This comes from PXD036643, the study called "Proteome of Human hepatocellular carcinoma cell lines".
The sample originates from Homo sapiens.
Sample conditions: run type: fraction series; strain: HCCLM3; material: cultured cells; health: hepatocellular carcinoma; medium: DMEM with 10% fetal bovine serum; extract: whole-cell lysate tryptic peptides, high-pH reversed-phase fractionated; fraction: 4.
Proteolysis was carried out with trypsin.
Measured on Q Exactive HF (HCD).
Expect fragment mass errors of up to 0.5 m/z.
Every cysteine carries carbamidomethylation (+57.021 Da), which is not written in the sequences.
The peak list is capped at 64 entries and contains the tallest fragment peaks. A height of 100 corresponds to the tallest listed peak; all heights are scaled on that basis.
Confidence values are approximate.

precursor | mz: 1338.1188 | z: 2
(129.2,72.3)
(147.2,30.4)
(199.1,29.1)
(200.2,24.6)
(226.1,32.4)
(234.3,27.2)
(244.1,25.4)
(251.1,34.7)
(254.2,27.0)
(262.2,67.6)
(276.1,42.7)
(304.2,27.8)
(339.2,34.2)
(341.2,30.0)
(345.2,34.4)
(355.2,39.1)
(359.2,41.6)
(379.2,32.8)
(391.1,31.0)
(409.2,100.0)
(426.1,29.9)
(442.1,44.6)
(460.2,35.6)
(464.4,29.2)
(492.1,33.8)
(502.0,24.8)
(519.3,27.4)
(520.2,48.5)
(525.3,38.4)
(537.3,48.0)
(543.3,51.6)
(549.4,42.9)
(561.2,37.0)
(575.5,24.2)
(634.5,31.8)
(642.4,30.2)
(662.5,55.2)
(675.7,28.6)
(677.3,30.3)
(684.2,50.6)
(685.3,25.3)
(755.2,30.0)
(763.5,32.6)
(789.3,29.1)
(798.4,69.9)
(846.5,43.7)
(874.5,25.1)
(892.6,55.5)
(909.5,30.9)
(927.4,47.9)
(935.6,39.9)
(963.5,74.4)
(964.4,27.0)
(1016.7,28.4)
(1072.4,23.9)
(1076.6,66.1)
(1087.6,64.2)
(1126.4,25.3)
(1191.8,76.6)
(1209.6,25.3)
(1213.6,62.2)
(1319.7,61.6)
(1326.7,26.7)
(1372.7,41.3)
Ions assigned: 147.2 [y1 +K] | 262.2 [y2 +D] | 409.2 [y3 +F] | 537.3 [y4 +Q] | 684.2 [y5 +F] | 798.4 [y6 +N] | 927.4 [y7 +E] | 1126.4 [y9 +AQ] | 1213.6 [y10 +S] | 1326.7 [y11 +L] | 200.2 [b2 +AK] | 129.2 [y1-H2O] | 244.1 [y2-H2O] | 519.3 [y4-H2O] | 685.3 [y5 M+1]
Putative peptide: AKPTCTTYNSPQLSAQENFQFDK
Assignment confidence: 99%
Elemental formula: C116H175N31O40S
Backbone bonds with an ion: 11 of 22
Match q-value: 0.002
From protein: MTOR-associated protein MEAK7 (MEAK7, Q6P9B6)
Residues: 383-405
Protein's organism: Homo sapiens
Observed mass: 2674.223 Da
Stretches of unproven order: A1-K2, P3-Q12, A15-Q16